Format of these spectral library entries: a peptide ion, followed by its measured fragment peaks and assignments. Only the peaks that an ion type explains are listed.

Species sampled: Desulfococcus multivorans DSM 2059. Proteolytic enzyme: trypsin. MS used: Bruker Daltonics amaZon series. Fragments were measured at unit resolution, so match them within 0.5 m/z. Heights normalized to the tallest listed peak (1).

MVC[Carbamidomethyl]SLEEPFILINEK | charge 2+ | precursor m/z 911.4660
973.6 (1.000) = y8
616.3 (0.871) = y5
849.4 (0.737) = b7
1102.7 (0.689) = y9
1432.8 (0.602) = b12
390.2 (0.582) = y3
1231.7 (0.523) = y10
1206.6 (0.347) = b10
720.3 (0.225) = b6
796.3 (0.209) = y13^2
503.2 (0.150) = y4
729.5 (0.111) = y6
276.0 (0.109) = y2
1207.7 (0.084) = b10+i
702.2 (0.079) = b6-H2O
573.3 (0.074) = b5-H2O
876.6 (0.043) = y7
1093.4 (0.034) = b9
787.4 (0.030) = y13-H2O^2
563.3 (0.025) = a5
Estimated confidence: 99%

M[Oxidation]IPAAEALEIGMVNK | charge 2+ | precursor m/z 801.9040
792.8 (1.000) = precursor-H2O^2
491.5 (0.628) = y4
1342.8 (0.506) = y13
672.3 (0.412) = y13^2
473.2 (0.382) = y4-H2O
1055.7 (0.333) = b10
942.5 (0.331) = b9
1243.5 (0.311) = b12
974.4 (0.281) = y9
548.3 (0.267) = y5
1056.6 (0.245) = b10+i
1244.6 (0.198) = b12+i
661.2 (0.196) = y6
Estimated confidence: 98%

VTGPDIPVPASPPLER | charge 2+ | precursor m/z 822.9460
1062.6 (1.000) = y10
866.5 (0.677) = y8
814.4 (0.480) = precursor-H2O^2
583.3 (0.462) = b6
779.5 (0.394) = b8
722.9 (0.311) = y14^2
565.3 (0.219) = b6-H2O
611.3 (0.165) = y5
1034.6 (0.135) = b11
761.5 (0.089) = b8-H2O
1175.6 (0.087) = y11
470.2 (0.081) = b5
588.3 (0.045) = y11^2
1016.6 (0.044) = b11-H2O
698.5 (0.035) = y6
694.3 (0.035) = y13^2
555.4 (0.025) = a6
452.2 (0.025) = b5-H2O
1470.8 (0.013) = b15
Estimated confidence: 99%

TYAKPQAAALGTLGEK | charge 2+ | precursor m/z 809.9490
1155.6 (1.000) = y12
1156.6 (0.598) = y12+i
678.0 (0.325) = y14^2
800.9 (0.239) = precursor-H2O^2
642.8 (0.227) = y13^2
336.1 (0.224) = b3
672.3 (0.220) = b6-NH3
717.4 (0.203) = y7
446.3 (0.195) = y4
788.4 (0.155) = y8
464.2 (0.152) = b4
689.3 (0.132) = b6
Estimated confidence: 99%